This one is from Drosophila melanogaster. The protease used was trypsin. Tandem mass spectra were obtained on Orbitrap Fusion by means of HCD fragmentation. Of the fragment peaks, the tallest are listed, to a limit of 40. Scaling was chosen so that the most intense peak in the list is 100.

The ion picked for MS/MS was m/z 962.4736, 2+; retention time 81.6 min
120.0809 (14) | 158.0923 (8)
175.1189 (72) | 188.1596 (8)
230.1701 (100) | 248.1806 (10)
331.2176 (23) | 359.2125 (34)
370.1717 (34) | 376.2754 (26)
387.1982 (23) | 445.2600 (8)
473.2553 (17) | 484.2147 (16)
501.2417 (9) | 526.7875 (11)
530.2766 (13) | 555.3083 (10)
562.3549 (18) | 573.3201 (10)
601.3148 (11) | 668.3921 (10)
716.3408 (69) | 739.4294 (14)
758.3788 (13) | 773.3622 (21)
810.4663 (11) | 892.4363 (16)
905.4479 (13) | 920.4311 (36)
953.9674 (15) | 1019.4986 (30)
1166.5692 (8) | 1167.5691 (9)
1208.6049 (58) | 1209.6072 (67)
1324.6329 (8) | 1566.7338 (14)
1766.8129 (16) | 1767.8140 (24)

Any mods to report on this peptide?
Yes, it has a TMT 6/10/11-plex tag on the N-terminus.

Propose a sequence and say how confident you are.
[TMT6plex]-ENGADGFVFGSLNPDR
Certainty: 0.99

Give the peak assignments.
175.1189 is y1, 387.1982 is y3, 501.2417 is y4, 758.3788 is y7, 905.4479 is y8, 1208.6049 is y11, 359.2125 is b1, 473.2553 is b2, 530.2766 is b3, 601.3148 is b4, 716.3408 is b5, 773.3622 is b6, 920.4311 is b7, 1019.4986 is b8, 1166.5692 is b9, 158.0923 is y1-NH3, 370.1717 is y3-NH3, 484.2147 is y4-NH3, 331.2176 is a1, 445.2600 is a2, 573.3201 is a4, 892.4363 is a7, 953.9674 is precursor-NH3(2+), 120.0809 is immonium F, 230.1701 is whole tag, 1167.5691 is b9 isotope, 1209.6072 is y11 isotope
Looks chimeric with: [TMT6plex]-SHTIAAQGGINAALGNMEEDDWK[TMT6plex], charge 3, m/z 962.82; its peaks: 376.2754 is y1, 555.3083 is b3, 562.3549 is y2, 668.3921 is b4, 739.4294 is b5, 810.4663 is b6